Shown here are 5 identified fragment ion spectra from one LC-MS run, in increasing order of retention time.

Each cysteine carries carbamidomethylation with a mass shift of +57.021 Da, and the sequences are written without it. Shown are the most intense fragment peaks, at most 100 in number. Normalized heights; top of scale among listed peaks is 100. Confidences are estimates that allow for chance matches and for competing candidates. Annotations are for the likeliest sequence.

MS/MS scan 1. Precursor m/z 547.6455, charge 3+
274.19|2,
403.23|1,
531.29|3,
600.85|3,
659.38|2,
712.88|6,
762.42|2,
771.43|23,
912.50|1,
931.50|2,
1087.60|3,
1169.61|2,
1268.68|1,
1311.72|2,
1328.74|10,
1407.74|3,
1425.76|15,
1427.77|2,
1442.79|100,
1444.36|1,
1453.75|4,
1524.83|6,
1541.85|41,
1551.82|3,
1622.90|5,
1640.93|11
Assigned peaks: y2 274.19, y3 403.23, y4 531.29, y10(2+) 600.85, y5 659.38, y12-H2O(2+) 712.88, y13(2+) 771.43, y8 931.50, y9 1087.60, y11-NH3 1311.72, y11 1328.74, y12-NH3 1425.76, y12 1442.79, y13-NH3 1524.83, y13 1541.85, p 1640.93
Proposed sequence: VVNQIRGTNKQEVR - 99%

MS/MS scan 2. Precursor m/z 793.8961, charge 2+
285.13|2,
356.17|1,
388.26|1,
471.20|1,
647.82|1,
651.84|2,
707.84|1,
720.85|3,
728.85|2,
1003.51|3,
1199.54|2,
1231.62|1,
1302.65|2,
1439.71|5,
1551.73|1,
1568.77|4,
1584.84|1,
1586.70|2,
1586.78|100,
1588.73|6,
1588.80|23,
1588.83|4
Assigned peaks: b2 285.13, b3 356.17, y3 388.26, b4 471.20, y11(2+) 651.84, b12(2+) 720.85, y8 1003.51, b10 1199.54, y10 1231.62, y11 1302.65, y12 1439.71, p 1586.78
Proposed sequence: FHADIKDQEDQIK - 90%

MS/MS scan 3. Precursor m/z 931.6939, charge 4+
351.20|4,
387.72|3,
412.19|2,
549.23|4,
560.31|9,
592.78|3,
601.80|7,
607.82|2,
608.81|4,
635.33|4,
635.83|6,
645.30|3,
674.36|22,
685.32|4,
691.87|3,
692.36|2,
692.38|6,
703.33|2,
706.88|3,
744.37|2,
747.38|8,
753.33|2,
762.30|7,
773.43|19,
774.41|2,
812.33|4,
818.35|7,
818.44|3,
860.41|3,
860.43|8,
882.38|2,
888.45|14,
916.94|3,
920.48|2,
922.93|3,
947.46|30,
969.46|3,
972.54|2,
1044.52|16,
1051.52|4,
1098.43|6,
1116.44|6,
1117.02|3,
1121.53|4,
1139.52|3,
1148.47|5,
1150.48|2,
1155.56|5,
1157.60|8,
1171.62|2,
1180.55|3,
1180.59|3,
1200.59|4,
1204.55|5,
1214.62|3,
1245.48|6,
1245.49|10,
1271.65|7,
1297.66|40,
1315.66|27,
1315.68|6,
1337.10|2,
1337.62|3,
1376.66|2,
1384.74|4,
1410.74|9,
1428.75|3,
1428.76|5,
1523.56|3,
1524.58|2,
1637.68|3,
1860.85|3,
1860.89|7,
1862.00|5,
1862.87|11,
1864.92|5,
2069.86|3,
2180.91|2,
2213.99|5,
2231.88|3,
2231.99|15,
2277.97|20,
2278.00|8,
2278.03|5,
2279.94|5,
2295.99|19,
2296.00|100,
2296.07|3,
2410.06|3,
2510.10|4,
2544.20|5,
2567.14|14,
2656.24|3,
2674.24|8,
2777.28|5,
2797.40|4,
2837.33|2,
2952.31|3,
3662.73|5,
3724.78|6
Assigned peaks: y5 560.31, b11(2+) 607.82, y6 674.36, b6 747.38, y7 773.43, b15-H2O(2+) 818.44, y8 888.45, b8 947.46, y26(3+) 969.46, b9 1044.52, y9 1051.52, b21(2+) 1155.56, b10 1157.60, y10 1180.55, b11 1214.62, b12-H2O 1297.66, b12 1315.66, b24(2+) 1337.10, b13-H2O 1410.74, b13 1428.75, y19-H2O 2180.91, y20-CH4SO 2231.99, y20-H2O 2277.97, y20 2295.99, y22 2510.10, b23 2544.20, y23 2567.14, b24-NH3 2656.24, y25 2777.28
Proposed sequence: LLYGHYAEPLGTLPQADHFGESM(+15.99)EYDVNGNITR - 99%

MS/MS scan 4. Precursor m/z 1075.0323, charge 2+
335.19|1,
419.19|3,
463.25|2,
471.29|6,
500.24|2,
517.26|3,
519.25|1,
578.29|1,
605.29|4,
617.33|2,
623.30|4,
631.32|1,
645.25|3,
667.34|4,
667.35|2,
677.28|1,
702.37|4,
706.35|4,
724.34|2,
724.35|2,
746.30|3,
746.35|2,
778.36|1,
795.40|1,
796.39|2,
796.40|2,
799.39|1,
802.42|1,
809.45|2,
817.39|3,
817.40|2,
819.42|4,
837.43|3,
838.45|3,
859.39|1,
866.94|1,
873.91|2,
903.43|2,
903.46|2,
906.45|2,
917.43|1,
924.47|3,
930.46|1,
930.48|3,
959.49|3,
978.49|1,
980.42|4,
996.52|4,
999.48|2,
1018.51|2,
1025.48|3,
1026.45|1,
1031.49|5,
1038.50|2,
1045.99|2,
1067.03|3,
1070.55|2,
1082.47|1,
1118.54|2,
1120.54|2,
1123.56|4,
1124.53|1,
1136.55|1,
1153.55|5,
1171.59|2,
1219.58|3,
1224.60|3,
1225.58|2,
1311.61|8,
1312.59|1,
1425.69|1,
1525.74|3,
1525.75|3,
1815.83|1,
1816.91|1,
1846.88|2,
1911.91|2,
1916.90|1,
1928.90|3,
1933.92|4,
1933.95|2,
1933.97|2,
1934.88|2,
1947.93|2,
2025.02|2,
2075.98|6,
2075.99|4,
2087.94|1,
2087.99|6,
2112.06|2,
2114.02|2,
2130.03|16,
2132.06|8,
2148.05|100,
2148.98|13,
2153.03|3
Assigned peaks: y3 335.19, y4 463.25, b6-H2O 605.29, b6 623.30, y6 667.34, b7-H2O 706.35, b7 724.35, y7-NH3 778.36, y7 795.40, y7 isotope 796.39, y7 isotope 796.40, b8-H2O 819.42, b8 837.43, b9-H2O 906.45, b9 924.47, y9 1025.48, b11 1123.56, y10 1153.55, b12 1224.60, y12 1311.61, y14 1525.75, y17 1846.88, y18-NH3 1916.90, y18 1933.92, p 2148.05
Proposed sequence: LTSGTYTLSAQTEQGFQSTK picked at isotope +1 - 90%

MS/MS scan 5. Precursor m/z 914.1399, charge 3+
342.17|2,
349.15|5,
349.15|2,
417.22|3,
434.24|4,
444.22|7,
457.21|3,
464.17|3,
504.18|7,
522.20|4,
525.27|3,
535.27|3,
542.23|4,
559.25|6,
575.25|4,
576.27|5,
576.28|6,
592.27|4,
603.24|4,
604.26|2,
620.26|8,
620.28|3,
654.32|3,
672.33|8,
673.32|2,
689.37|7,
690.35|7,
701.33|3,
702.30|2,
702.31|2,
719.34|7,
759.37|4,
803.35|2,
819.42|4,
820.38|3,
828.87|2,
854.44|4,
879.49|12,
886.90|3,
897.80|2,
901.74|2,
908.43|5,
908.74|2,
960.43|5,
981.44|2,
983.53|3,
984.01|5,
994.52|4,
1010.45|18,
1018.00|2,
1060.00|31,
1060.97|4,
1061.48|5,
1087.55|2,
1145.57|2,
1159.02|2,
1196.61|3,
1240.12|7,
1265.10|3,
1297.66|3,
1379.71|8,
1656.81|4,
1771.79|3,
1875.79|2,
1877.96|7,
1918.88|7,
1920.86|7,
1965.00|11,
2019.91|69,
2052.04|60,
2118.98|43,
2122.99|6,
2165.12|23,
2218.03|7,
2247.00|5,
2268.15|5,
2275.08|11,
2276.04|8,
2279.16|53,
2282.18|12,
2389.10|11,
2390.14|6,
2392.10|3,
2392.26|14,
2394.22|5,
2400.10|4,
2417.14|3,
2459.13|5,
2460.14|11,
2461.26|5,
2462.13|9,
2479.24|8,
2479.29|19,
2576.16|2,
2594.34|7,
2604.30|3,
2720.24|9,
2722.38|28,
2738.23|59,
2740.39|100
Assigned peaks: b3 349.15, b4-H2O 444.22, b5-NH3 559.25, b5 576.28, b6-NH3 672.33, b6 689.37, b7-NH3 759.37, y16(2+) 854.44, y8 879.49, y9 994.52, y20-NH3(2+) 1018.00, b11-NH3 1087.55, y23(2+) 1196.61, b24(2+) 1240.12, b25(2+) 1297.66, y18 1877.96, y19 1965.00, y20 2052.04, y21 2165.12, y22 2279.16, y23 2392.26, b24-H2O 2461.26, b24 2479.24, y24 2479.29, b25 2594.34, p 2740.39
Proposed sequence: FNSINISSGIAAANWSIDTGALKFDK - 90%
Probable co-eluting peptide: YDANGVVTFDTQDTGFVHSSYGMVK [z=3] - y4 434.24, b4 464.17, b6 620.26, b8 820.38, y8 908.43, y16 1771.79, y18 2019.91, y19 2118.98, y21 2275.08, y22 2389.10, y23 2460.14

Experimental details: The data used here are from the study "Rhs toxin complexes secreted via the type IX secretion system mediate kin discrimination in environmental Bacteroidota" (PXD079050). This one is from Chryseobacterium nematophagum. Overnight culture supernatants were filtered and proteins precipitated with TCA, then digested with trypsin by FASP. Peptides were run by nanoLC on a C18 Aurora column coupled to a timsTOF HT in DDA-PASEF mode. Recorded for this sample: material: culture supernatant (secreted proteins); genotype: wild type; time: overnight culture; extract: TCA precipitation. The digestion used trypsin. Source instrument: timsTOF HT.